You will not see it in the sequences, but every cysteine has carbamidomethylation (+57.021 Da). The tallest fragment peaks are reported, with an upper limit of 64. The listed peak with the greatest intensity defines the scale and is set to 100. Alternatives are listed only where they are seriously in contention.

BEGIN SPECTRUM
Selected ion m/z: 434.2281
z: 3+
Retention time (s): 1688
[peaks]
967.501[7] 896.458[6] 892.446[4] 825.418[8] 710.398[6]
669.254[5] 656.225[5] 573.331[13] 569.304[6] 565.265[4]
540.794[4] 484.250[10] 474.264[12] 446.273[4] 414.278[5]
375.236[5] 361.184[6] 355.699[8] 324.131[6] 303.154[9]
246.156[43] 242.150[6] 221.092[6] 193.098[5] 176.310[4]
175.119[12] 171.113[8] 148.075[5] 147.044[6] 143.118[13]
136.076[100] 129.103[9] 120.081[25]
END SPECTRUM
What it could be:
* YGLAADHVIDAR	secure, 99%
Modified residues: none; Elemental formula: C57H89N17O18; Share of listed intensity explained: 76%; Backbone bonds with an ion: 11 of 11; Residues whose order the peaks leave open: none
Annotation: imm Y = 136.076; int GL-CO = 143.118; int GL = 171.113; y1 = 175.119; a2 = 193.098; b2 = 221.092; int GLA = 242.150; y2 = 246.156; int ADH = 324.131; y6²⁺ = 355.699; y3 = 361.184; y4 = 474.264; y9²⁺ = 484.250; y10²⁺ = 540.794; y11²⁺ = 569.304; y5 = 573.331; y6 = 710.398; y7 = 825.418; y8 = 896.458; y9 = 967.501

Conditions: Origin (species): Olea europaea subsp. europaea. Sample conditions: strain: cultivar Galega vulgar, embryogenic line; material: conditioned culture medium (secretome). The digest was prepared with trypsin. Analysis was carried out on Orbitrap Exploris 240.